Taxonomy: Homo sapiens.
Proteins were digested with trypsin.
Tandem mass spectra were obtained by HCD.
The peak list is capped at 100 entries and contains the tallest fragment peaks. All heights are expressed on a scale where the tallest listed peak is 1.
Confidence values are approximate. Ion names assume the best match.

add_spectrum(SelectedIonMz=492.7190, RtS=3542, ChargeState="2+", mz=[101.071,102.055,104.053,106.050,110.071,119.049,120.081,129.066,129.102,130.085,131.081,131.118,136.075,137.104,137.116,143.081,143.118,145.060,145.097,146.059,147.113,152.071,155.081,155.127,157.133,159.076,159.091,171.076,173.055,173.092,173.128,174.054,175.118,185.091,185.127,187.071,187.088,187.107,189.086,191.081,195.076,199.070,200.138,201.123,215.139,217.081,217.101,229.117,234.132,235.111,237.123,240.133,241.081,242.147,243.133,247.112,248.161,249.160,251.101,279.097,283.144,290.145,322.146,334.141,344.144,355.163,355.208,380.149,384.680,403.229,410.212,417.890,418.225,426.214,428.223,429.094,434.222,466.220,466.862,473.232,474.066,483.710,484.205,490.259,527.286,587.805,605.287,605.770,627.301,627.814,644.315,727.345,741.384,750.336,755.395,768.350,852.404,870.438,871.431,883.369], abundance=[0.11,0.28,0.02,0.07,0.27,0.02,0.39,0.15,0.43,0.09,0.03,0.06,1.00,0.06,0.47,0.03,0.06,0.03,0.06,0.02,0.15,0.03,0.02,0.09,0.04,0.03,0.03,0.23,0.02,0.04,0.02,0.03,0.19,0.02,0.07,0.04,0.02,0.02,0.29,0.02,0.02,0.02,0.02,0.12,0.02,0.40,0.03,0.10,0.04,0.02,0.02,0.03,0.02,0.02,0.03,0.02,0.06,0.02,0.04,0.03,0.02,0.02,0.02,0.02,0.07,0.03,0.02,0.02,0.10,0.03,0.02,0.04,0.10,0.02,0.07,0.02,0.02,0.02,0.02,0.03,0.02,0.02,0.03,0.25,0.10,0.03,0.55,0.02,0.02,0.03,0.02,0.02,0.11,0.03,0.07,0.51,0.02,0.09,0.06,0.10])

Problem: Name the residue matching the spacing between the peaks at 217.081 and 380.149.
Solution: The peaks are 163.068 apart, matching tyrosine (Y) with residue mass 163.063.

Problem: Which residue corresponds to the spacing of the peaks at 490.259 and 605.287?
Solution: Difference 115.028, in line with asparagine (N) with deamidation (residue mass 115.027).

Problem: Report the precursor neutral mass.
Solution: Neutral mass = 2 × (m/z − 1.00728) = 983.423 Da.

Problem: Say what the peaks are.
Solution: y1 +R (175.118), y2 +D (290.145), y3 +L (403.229), y4 +S (490.259), y5 +N[Deamidated] (605.287), y6 +Y (768.350), y6^2+ (384.680), y7 +D (883.369), b2 +TD (217.081), b3 +Y (380.149), y4-NH3 (473.232), y4-NH3^2+ (237.123), y6-H2O (750.336), b2-H2O (199.070), a2 (189.086), p-H2O^2+ (483.710), p-NH3^2+ (484.205), internal-SL-CO (173.128), internal-SL (201.123), internal-LD (229.117), internal-DY-CO (251.101), internal-DY (279.097), imm(Y) (136.075)

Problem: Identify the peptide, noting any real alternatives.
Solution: TDYN[Deamidated]SLDR - 0.99